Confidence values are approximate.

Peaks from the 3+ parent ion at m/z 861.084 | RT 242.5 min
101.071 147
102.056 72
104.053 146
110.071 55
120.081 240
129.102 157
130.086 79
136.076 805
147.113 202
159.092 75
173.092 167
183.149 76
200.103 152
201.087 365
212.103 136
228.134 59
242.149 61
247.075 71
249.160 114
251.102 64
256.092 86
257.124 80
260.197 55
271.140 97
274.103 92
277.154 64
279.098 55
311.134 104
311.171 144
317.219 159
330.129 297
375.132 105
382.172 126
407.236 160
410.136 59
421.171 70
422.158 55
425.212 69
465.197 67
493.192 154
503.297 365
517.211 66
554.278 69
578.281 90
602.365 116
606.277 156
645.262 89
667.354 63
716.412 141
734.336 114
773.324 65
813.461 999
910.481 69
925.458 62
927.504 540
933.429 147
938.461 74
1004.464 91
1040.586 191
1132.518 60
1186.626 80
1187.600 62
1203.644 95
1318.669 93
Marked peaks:
y1 147.113
y2 260.197
y3 317.219
y4 503.297
y5 602.365
y6 716.412
y7 813.461
y7++ 407.236
y8 927.504
y9 1040.586
y10 1203.644
y11 1318.669
b2 201.087
b3 330.129
b4 493.192
b5 606.277
b6 734.336
b8 933.429
b9 1004.464
b10 1132.518
y1-H2O 129.102
y1-NH3 130.086
y8-NH3 910.481
y10-NH3 1186.626
a2 173.092
a4 465.197
a5 578.281
QA internal 200.103
NP internal 212.103
LN internal 228.134
LQ internal 242.149
MD internal 247.075
YL-CO internal 249.160
DY-CO internal 251.102
QQ internal 257.124
QAA internal 271.140
YL internal 277.154
DY internal 279.098
PNV internal 311.171
QMD internal 375.132
MDY internal 410.136
EEY internal 422.158
NPNV internal 425.212
PNVWGL internal 667.354
Q immonium 101.071
E immonium 102.056
M immonium 104.053
Y immonium 136.076
W immonium 159.092
Hits:
* AEEYLQQAAQMDYLNPNVWGLK [99%]
Modifications: none
Calculated monoisotopic mass: 2580.2319 Da
Share of listed intensity explained: 86%
From protein: Cilia- and flagella-associated protein 70 (CFAP70, Q5T0N1)
Residues: 948-969
Precursor neutral mass: 2580.230 Da

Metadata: Organism of origin: Homo sapiens. Recorded for this sample: material: ejaculated spermatozoa. Peptides were produced with trypsin as the protease. Peptide fragmentation: HCD.